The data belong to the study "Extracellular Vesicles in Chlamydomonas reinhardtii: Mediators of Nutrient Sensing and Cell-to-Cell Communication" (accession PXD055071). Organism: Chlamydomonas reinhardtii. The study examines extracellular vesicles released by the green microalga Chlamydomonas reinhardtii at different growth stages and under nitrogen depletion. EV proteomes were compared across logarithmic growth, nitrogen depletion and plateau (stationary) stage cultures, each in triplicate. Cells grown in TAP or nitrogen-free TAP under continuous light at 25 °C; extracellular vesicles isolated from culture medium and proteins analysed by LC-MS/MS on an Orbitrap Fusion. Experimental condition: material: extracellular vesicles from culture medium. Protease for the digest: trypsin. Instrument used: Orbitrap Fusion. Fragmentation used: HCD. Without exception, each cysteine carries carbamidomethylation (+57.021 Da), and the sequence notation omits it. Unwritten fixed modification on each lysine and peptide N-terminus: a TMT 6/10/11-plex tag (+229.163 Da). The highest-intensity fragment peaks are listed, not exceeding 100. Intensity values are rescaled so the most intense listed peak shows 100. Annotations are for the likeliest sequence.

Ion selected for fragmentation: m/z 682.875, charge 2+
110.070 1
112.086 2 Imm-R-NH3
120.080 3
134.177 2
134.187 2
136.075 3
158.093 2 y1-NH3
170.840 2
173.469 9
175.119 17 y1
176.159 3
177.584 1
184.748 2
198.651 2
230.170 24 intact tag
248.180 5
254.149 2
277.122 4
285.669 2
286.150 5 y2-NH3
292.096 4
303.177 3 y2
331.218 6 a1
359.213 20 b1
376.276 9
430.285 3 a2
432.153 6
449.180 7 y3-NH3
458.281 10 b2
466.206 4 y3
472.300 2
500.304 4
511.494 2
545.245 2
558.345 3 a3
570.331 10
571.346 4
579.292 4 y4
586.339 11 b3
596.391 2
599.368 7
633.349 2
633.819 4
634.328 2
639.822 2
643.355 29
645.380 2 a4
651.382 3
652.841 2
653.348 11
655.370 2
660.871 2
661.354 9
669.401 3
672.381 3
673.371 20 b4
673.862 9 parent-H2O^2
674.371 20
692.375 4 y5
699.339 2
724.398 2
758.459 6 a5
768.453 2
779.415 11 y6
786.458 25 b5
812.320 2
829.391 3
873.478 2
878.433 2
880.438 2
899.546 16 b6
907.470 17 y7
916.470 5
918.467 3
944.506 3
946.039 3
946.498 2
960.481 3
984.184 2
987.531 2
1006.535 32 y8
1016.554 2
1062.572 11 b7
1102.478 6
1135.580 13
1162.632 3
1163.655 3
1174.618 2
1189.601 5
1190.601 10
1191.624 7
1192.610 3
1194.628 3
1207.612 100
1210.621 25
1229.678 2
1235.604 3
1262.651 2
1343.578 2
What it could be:
1. EVQSILM[Dioxidation]QR - high, 90%
PTMs: dioxidation on M7
Molecular formula: C54[13C]4H102N15[15N]O19S
Monoisotopic mass: 1363.7332 Da
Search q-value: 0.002
Protein match: 40S ribosomal protein S4 (CHLRE_06g308250v5, A8IMP6)
Taxon: Chlamydomonas reinhardtii
Stretches of unproven order: none